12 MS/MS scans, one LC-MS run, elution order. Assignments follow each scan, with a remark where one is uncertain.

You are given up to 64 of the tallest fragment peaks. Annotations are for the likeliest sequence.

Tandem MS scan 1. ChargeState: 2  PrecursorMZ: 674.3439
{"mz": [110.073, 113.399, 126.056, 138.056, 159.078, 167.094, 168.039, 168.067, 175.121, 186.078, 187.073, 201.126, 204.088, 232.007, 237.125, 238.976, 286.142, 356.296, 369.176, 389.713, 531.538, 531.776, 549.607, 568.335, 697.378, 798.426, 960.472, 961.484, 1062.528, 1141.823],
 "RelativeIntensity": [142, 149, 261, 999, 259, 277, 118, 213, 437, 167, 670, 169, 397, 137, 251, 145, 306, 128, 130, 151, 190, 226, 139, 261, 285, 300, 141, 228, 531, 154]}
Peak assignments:
  175.121 y1 +R
  568.335 y4 +H(cam)AK
  697.378 y5 +E
  798.426 y6 +T
  961.484 y7 +Y
  1062.528 y8 +T
  531.776 y8^2
  187.073 b2 +DA
  286.142 b3 +V
  369.176 b4-18
  159.078 a2
  201.126 int(VT)
  110.073 immonium H
Suggested sequence: DAVTYTEH(cam)AKR - toss-up, 40%; else DAVTYTEHAK(cam)R - long shot, 30%; else another sequence or form - long shot, 30%
These differ only in where the modification sits.

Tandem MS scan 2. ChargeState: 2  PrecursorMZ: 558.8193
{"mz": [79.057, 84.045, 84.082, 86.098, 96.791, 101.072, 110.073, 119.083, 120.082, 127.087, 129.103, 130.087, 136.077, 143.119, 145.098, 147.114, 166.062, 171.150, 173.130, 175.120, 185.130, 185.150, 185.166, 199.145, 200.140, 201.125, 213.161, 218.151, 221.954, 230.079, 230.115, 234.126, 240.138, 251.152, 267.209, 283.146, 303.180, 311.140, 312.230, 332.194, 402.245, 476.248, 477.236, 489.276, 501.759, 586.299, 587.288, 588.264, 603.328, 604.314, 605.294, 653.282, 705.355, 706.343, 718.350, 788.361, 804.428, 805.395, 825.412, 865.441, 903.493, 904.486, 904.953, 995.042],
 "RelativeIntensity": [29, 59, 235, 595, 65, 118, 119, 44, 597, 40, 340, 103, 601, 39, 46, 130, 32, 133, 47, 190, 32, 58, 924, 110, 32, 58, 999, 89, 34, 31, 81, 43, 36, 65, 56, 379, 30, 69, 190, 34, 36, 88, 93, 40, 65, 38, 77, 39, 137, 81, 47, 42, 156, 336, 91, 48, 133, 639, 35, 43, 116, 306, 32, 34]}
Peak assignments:
  147.114 y1 +K
  218.151 y2 +A
  332.194 y3 +N
  476.248 y5 +GS
  604.314 y6 +Q
  705.355 y7 +T
  804.428 y8 +V
  903.493 y9 +V
  213.161 b2 +VL
  312.230 b3 +V
  129.103 y1-18
  130.087 y1-17
  200.140 y2-18
  201.125 y2-17
  230.115 y5-17^2
  586.299 y6-18
  587.288 y6-17
  185.166 a2
  171.150 int(VV-28)
  199.145 int(VV)
  84.045 immonium Q-17
  84.082 immonium K-17
  86.098 immonium L/I
  101.072 immonium Q
Suggested sequence: VLVVTQGSNAK as its M+1 isotope - long shot, 30%; else VLVVTQ(deam)GSNAK - long shot, 30%; else VLVVTQGSN(deam)AK - long shot, 25%; else another sequence or form - long shot, 15%

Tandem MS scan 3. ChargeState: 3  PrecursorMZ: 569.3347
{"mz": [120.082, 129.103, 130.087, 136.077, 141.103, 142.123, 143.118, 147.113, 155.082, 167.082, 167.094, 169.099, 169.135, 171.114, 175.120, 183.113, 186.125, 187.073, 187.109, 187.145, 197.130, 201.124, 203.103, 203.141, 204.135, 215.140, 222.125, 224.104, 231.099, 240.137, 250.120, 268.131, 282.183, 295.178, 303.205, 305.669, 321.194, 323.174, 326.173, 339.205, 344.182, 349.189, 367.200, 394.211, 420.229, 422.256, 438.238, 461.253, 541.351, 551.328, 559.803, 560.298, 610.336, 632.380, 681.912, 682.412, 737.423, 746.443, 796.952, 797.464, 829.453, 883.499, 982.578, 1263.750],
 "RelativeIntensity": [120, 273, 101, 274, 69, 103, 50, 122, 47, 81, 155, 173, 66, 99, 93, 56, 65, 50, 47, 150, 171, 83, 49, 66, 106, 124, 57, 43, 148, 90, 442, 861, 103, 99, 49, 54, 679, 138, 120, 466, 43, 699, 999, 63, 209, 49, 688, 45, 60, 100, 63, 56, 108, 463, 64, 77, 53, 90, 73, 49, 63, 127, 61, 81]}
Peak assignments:
  147.113 y1 +K
  746.443 y6
  883.499 y7 +H
  982.578 y8 +V
  1263.750 y11 +PAL
  632.380 y11^2
  681.912 y12^2 +V
  796.952 y14^2 +TE
  215.140 b2 +LT
  344.182 b3 +E
  129.103 y1-18
  130.087 y1-17
  737.423 y13-18^2
  197.130 b2-18
  326.173 b3-18
  187.145 a2
  682.412 y12^2 13C
Suggested sequence: LTEVPALVHK(cam)DTVVK - toss-up, 40%; else LTEVPALVHKD(cam)TVVK - long shot, 10%; else LTEVPALVHKDTVVK(cam) - long shot, 5%; else LTEVPALVH(cam)KDTVVK - long shot, 5%; else another sequence or form - toss-up, 40%
These differ only in where the modification sits.

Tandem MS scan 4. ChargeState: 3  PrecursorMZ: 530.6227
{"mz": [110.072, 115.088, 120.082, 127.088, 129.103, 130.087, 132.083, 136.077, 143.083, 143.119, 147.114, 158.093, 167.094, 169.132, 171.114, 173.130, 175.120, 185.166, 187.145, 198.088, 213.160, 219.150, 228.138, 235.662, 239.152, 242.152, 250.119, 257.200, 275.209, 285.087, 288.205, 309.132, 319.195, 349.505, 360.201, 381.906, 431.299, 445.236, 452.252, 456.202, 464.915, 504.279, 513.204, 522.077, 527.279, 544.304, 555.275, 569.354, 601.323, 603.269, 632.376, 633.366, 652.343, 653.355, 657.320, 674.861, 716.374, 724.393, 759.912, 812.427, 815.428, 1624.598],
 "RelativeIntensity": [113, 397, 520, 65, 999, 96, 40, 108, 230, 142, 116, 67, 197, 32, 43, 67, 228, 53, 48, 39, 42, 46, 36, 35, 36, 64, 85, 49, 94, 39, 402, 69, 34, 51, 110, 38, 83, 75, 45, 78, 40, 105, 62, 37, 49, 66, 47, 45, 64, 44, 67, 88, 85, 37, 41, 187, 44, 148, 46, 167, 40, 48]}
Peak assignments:
  147.114 y1 +K
  275.209 y2 +K
  431.299 y4 +GV
  633.366 y6 +SD
  544.304 y9^2 +H(cam)FI
  601.323 y10^2 +N
  674.861 y11^2 +F
  724.393 y12^2 +V
  759.912 y13^2 +A
  143.083 b2 +AA
  242.152 b3 +V
  129.103 y1-18
  130.087 y1-17
  257.200 y2-18
  115.088 a2
  456.202 int(FNH(cam))
  555.275 int(VFNH(cam))
  603.269 int(FNH(cam)F)
  110.072 immonium H
  120.082 immonium F
Suggested sequence: AAVFNH(cam)FISDGVKK - likely, 70%; else another sequence or form - long shot, 30%

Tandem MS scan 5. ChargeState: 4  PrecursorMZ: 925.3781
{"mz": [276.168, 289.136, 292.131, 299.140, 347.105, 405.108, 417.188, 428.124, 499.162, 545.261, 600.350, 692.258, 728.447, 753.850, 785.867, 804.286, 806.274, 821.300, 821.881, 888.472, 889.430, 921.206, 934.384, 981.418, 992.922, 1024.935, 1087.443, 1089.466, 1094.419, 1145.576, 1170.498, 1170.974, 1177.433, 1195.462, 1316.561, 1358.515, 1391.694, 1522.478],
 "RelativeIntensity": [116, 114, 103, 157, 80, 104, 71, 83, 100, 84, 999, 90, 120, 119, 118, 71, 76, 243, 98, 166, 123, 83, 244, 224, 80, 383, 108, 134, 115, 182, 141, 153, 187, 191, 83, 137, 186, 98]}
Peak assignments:
  276.168 y2 +TR
  600.350 y5 +PQV
  728.447 y6 +K
  888.472 y7 +C(cam)
  1145.576 y9 +EQ
  785.867 y12^2 +DYM(ox)
  981.418 y15^2 +C(cam)C(cam)A
  1024.935 y16^2 +S
  1170.498 y18^2 +YQ
  289.136 b2 +KC(cam)
  417.188 b3 +Q
  692.258 b5 +C(cam)D
  821.300 b6 +E
  934.384 b7 +L
  1094.419 b8 +C(cam)
  1195.462 b9 +T
  1358.515 b10 +Y
  1391.694 y11-64
  992.922 y16-64^2
  804.286 b6-17
  1177.433 b9-18
  292.131 int(YQ)
  347.105 int(C(cam)AD)
  405.108 int(C(cam)DE)
Suggested sequence: KC(cam)QC(cam)DELC(cam)TYYQSC(cam)C(cam)ADYM(ox)EQC(cam)KPQVTR as its M+1 isotope - near certain, 98%
Calculated monoisotopic mass: 3696.4540 Da

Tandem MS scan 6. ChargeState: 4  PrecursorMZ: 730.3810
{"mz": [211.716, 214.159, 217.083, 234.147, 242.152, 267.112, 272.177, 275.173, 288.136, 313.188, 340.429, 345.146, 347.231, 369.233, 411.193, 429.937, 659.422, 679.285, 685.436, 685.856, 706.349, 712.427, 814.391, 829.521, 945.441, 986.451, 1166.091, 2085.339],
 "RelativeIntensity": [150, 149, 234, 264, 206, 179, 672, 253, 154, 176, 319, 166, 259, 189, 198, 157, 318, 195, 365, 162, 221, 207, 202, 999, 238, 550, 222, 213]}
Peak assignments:
  234.147 y2 +SK
  347.231 y3 +L
  659.422 y6 +LQA
  829.521 y8 +VA
  712.427 y7-18
  814.391 b15-18^2
  986.451 b18-18^2
  272.177 a2
  217.083 int(DT)
  242.152 int(LQ)
  313.188 int(ALQ)
Suggested sequence: WISKQQNSHGGFSSTQDTVVALQALSK as its M+1 isotope - toss-up, 60%; else another sequence or form - toss-up, 40%

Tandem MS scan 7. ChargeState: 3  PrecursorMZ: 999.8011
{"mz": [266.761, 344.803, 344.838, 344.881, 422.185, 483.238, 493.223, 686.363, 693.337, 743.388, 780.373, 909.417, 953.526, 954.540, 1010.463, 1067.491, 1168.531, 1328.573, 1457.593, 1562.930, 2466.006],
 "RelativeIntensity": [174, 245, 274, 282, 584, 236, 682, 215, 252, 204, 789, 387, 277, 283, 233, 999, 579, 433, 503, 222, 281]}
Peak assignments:
  422.185 y3 +SC(cam)R
  493.223 y4 +A
  693.337 y6 +SL
  780.373 y7 +S
  909.417 y8 +E
  1010.463 y9 +T
  1067.491 y10 +G
  1168.531 y11 +T
  1328.573 y12 +C(cam)
  1457.593 y13 +E
  686.363 b7
  743.388 b8 +G
  953.526 b10 +PI
  483.238 b5-18
Suggested sequence: (cam)-AAFGPGKGPIMLDEVEC(cam)TGTESSLASC(cam)R - long shot, 20%; else AAFGPGK(cam)GPIMLDEVEC(cam)TGTESSLASC(cam)R - long shot, 15%; else another sequence or form - likely, 65%
These differ only in where the modification sits.

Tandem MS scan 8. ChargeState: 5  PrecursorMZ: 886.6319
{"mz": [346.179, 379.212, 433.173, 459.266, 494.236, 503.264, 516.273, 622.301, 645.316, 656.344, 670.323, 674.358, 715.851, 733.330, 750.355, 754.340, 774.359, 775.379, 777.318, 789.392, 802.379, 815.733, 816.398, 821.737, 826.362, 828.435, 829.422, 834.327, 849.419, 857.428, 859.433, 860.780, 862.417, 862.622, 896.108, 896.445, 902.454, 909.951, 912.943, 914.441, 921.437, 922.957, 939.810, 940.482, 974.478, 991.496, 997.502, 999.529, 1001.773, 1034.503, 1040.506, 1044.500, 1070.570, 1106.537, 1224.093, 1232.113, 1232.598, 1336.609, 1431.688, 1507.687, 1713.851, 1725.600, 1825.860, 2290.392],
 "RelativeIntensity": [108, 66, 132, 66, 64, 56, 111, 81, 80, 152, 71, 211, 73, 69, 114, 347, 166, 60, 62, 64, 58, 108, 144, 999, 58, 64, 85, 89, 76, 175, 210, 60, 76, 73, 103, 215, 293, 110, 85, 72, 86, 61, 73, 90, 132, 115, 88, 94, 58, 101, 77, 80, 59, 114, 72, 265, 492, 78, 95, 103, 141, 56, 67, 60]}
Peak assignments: none
Suggested sequence: unidentified

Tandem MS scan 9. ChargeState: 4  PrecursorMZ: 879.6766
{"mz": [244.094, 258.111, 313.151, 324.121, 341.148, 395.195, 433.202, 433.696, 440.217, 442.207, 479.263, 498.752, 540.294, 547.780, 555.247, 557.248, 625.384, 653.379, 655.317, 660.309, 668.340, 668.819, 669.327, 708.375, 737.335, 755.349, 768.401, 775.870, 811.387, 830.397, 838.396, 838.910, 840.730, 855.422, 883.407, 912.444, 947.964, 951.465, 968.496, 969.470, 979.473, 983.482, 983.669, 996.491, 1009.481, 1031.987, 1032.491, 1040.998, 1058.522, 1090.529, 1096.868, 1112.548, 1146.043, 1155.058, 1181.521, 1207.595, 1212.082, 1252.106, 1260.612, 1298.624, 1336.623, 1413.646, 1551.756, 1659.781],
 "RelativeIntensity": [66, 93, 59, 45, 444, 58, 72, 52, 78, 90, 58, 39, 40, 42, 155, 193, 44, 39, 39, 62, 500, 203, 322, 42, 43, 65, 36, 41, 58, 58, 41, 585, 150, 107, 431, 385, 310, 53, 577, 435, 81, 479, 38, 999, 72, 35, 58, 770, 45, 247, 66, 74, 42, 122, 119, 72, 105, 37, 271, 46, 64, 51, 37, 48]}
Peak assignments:
  668.340 y5
  1181.521 y9
  669.327 y10^2 +R
  838.910 y13^2 +PLE
  912.444 y14^2 +F
  947.964 y15^2 +A
  983.482 y16^2 +A
  1040.998 y17^2 +D
  1090.529 y18^2 +V
  1155.058 y19^2 +E
  1212.082 y20^2 +N
  1260.612 y21^2 +P
  840.730 y21^3
  557.248 b5
  755.349 b7 +PT
  883.407 b8 +Q
  442.207 b8^2
  996.491 b9 +L
  498.752 b9^2
  1207.595 b11 +PN
  1336.623 b12 +E
  668.819 b12^2
  775.870 b14^2 +VD
  811.387 b15^2 +A
  1659.781 y13-17
  830.397 y13-17^2
  1031.987 y17-18^2
  1032.491 y17-17^2
  1146.043 y19-18^2
  737.335 b7-18
  433.202 b8-18^2
  433.696 b8-17^2
  979.473 b9-17
  660.309 b12-17^2
  838.396 b16-17^2
  968.496 a9
  244.094 int(NE)
  258.111 int(DAA)
  341.148 int(PNE)
  440.217 int(PNEV)
  555.247 int(PNEVD)
  708.375 int(PLERPD)
Suggested sequence: (cam)-GNDGRPTQLPNEVDAAFPLERPDWDYTTQR - toss-up, 55%; else GND(cam)GRPTQLPNEVDAAFPLERPDWDYTTQR - long shot, 10%; else another sequence or form - long shot, 35%
These differ only in where the modification sits.

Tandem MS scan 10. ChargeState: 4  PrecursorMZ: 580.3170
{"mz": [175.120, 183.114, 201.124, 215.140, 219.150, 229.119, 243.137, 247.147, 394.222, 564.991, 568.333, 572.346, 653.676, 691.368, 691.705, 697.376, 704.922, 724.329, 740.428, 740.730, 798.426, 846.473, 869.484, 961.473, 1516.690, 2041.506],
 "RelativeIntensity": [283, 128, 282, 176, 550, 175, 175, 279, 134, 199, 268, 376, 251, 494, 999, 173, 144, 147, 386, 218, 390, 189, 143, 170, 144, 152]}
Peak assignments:
  175.120 y1 +R
  568.333 y4 +H(cam)AK
  697.376 y5 +E
  798.426 y6 +T
  961.473 y7 +Y
  653.676 y16^3
  691.368 y17^3 +L
  247.147 b2 +VF
  219.150 a2
  183.114 int(VT-18)
  201.124 int(VT)
  394.222 int(H(cam)AK)
  691.705 y17^3 13C
Suggested sequence: VFLENVIRDAVTYTEH(cam)AKR - long shot, 20%; else VFLENVIRDAVTYTEHAK(cam)R - long shot, 15%; else another sequence or form - likely, 65%
These differ only in where the modification sits.

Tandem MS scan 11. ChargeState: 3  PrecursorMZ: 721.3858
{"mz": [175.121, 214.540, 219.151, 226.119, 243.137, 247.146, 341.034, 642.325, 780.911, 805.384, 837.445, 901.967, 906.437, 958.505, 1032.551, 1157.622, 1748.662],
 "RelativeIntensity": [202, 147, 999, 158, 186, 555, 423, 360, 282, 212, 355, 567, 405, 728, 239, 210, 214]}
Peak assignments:
  642.325 y5
  805.384 y6 +Y
  906.437 y7 +T
  837.445 y14^2
  901.967 y15^2 +E
  958.505 y16^2 +L
  247.146 b2 +VF
  1157.622 b10
  219.151 a2
  243.137 int(LE)
Suggested sequence: VFLENVIRDAVTYTEH(cam)AK - long shot, 30%; else VFLENVIRDAVTYTE(cam)HAK - long shot, 10%; else another sequence or form - toss-up, 60%
These differ only in where the modification sits.

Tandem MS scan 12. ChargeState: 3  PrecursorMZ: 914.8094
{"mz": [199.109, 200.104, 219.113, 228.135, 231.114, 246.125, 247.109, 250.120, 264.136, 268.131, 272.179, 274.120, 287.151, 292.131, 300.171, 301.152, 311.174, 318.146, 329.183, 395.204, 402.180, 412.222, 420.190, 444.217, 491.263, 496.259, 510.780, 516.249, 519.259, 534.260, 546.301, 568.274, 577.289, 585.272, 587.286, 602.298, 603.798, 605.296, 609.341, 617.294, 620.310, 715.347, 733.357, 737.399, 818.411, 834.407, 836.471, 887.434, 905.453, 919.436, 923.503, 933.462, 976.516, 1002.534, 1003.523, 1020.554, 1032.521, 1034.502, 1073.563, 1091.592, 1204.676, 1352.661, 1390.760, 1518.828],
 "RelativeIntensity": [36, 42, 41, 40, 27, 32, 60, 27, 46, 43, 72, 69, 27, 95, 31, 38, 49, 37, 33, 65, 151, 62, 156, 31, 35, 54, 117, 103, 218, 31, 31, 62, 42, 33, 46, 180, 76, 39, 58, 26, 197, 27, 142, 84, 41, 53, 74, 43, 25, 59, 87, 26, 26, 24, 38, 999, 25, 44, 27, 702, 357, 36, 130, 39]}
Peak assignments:
  395.204 y3 +GYR
  496.259 y4 +T
  609.341 y5 +L
  737.399 y6 +Q
  836.471 y7 +V
  923.503 y8 +S
  1020.554 y9 +P
  510.780 y9^2
  1091.592 y10 +A
  546.301 y10^2
  1204.676 y11 +I
  1390.760 y12 +W
  1518.828 y13 +Q
  292.131 b2 +(cam)-FS
  420.190 b3 +Q
  519.259 b4 +V
  620.310 b5 +T
  818.411 b7 +PT
  905.453 b8 +S
  1352.661 b12
  1002.534 y9-18
  1003.523 y9-17
  274.120 b2-18
  402.180 b3-18
  602.298 b5-18
  887.434 b8-18
  1034.502 b9-18
  264.136 a2
  491.263 a4
  199.109 int(TP)
  200.104 int(AQ)
  228.135 int(QV)
  272.179 int(WI-28)
  300.171 int(WI)
  301.152 int(TAQ)
  311.174 int(QVT-18)
  329.183 int(QVT)
  412.222 int(PSVQ)
  534.260 int(PTSFT)
  605.296 int(PTSFTA)
Suggested sequence: (cam)-FSQVTPTSFTAQWIAPSVQLTGYR - likely, 75%; else another sequence or form - long shot, 25%

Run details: The sample was taken from Mus musculus. Study of the proteome of extracellular vesicles released by wild-type mouse AML12 hepatocytes, examining fibronectin (FN1) as an EV constituent. EVs were purified from serum-free conditioned medium by differential ultracentrifugation and analysed by shotgun proteomics; no comparison groups are present in the deposited runs. The sample: strain: AML12; material: extracellular vesicles from hepatocyte conditioned medium; genotype: wild type; medium: serum-free medium; time: 48 h conditioning; extract: ultracentrifugation EV pellet. Proteolytic enzyme: trypsin. Run on Q Exactive.